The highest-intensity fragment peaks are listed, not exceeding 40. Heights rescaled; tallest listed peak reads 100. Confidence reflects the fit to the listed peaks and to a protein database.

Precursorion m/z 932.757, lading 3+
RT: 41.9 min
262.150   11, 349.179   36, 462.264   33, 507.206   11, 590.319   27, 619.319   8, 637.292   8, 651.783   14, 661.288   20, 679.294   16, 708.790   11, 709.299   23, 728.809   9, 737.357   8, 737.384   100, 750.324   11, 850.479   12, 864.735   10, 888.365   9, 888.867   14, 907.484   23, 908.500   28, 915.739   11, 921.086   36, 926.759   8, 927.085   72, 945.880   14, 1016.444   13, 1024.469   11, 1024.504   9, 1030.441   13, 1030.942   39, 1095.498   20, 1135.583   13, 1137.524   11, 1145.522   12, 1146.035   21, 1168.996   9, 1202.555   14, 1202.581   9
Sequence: TSGFNTAAVDHEADGSTNNGIFQISSR, 90%
Mods: none
Elemental formula: C116H178N36O45
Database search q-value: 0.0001
Specificity: one end was not made by the enzyme
Order taken from the database: T1-F4, T6-A7, V9-D14, G15-T17, S26-R27
Ion assignments: 262.15: y2 | 349.18: y3 | 462.26: y4 | 590.32: y5 | 737.38: y6 | 850.48: y7 | 907.48: y8 | 1135.58: y10 | 1145.52: y22²⁺ | 1202.56: y23²⁺ | 507.21: b5 | 679.29: b7 | 750.32: b8 | 708.79: b14²⁺ | 888.37: b18²⁺ | 1030.44: b21²⁺ | 661.29: b7-H2O | 728.81: b15-NH3²⁺ | 926.76: parent-H2O³⁺ | 927.09: parent-NH3³⁺ | 888.87: b18²⁺+i

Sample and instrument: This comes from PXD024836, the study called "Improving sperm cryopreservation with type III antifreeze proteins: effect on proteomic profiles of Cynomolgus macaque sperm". Recorded for this sample: organism: Macaca fascicularis; material: sperm. enzyme=trypsin. Data acquired on timsTOF Pro.